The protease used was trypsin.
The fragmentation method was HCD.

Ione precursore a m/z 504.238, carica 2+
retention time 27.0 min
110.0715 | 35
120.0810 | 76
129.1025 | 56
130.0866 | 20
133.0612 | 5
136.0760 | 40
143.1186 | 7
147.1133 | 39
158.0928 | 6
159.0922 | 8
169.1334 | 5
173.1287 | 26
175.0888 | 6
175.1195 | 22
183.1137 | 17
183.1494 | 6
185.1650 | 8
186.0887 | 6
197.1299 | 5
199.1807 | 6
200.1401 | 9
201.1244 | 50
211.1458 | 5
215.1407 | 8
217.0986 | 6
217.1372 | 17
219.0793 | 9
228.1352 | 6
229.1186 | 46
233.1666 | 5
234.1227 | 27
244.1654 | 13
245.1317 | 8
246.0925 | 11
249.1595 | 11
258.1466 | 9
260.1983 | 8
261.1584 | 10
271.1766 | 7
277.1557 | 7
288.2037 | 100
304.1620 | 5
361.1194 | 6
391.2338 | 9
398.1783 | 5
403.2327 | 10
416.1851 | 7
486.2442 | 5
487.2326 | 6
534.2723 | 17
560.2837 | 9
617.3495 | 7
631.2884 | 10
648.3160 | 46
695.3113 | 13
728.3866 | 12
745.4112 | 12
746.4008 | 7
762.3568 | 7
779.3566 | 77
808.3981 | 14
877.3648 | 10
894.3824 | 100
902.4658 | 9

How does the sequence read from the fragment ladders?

The neutral mass calculated from the precursor m/z 504.238 and charge 2+ is 1006.461 Da.

Reading from the C-terminal end, the y series starts at water plus a proton (19.018):
y1 175.1195: +156.1017 = R
y2 288.2037: +113.0842 = L/I
y3 403.2327: +115.0290 = D
y4 534.2723: +131.0396 = M
y5 648.3160: +114.0437 = N
y6 779.3566: +131.0406 = M
y7 894.3824: +115.0258 = D
Going from the last y ion to the whole peptide (MH+): 113.09 = L/I

Assigned peptide IDMNMDLR, theoretical mass 1006.458 Da. The mass differences alone cannot distinguish L from I.

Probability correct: 99%
Matched peaks:
ion	m/z
y1-NH3	158.0928
y1	175.1195
a2	201.1244
b2	229.1186
MN internal	246.0925
y2-NH3	271.1766
y2	288.2037
DMN internal	361.1194
y3	403.2327
y4	534.2723
y5-NH3	631.2884
y5	648.3160
y6	779.3566
y7-NH3	877.3648
y7	894.3824